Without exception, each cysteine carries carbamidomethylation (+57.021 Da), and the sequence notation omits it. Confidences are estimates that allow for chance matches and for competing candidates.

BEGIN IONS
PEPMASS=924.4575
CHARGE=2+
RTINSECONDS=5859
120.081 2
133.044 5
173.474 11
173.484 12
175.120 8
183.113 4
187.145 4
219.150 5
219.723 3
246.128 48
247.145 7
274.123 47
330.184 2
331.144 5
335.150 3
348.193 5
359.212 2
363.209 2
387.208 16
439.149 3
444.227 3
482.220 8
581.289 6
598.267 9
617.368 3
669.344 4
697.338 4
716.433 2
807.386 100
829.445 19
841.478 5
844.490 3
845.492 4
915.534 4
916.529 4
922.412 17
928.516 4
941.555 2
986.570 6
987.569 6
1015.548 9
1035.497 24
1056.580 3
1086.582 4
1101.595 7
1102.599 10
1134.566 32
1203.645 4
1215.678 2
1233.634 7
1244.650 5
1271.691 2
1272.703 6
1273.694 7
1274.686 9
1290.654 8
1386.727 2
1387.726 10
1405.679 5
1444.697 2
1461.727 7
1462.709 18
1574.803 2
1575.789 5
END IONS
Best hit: CLIGNGVVLDPEVFCR
Posterior probability: 99%
Elemental formula: C80H130N22O24S2; Matched intensity: 62%; Backbone bonds with an ion: 13 of 15; From protein: Adenylosuccinate synthetase (purA, Q725K9); Taxon: Nitratidesulfovibrio vulgaris
Identified fragments: 807.386 -> y6, 246.128 -> a2, 274.123 -> b2, 1134.566 -> y9, 1035.497 -> y8, 922.412 -> y7, 387.208 -> b3, 598.267 -> b6-NH3, 482.220 -> y3, 1290.654 -> y11, 175.120 -> y1, 1461.727 -> y13, 1233.634 -> y10, 247.145 -> int(VF), 581.289 -> y4, 219.150 -> int(VF-CO), 133.044 -> a1, 697.338 -> b7-NH3, 444.227 -> b4, 335.150 -> y2, 1444.697 -> y13-NH3, 1574.803 -> y14, 120.081 -> imm. F, 359.212 -> a3

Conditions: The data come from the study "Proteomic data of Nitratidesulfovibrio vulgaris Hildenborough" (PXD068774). The biological material was derived from Nitratidesulfovibrio vulgaris str. Hildenborough. Cell pellets freeze-thaw lysed, deoxycholate, DTT/IAA, in-solution trypsin digestion, BSA spike, C18 ziptip desalting; nanoLC C18 120-min gradient, Orbitrap Fusion positive mode, CID MS2 in ion trap, label-free. Sample conditions: strain: Hildenborough DSM 644; material: whole cell pellet; treatment: no sulfamethoxazole; dose: 0 µM; medium: hydrogen, acetate, sulfate; time: day 31, late stationary phase; extract: tryptic digest of crude extract. The protein sample was treated with trypsin for digestion. Measured on Orbitrap Fusion (HCD).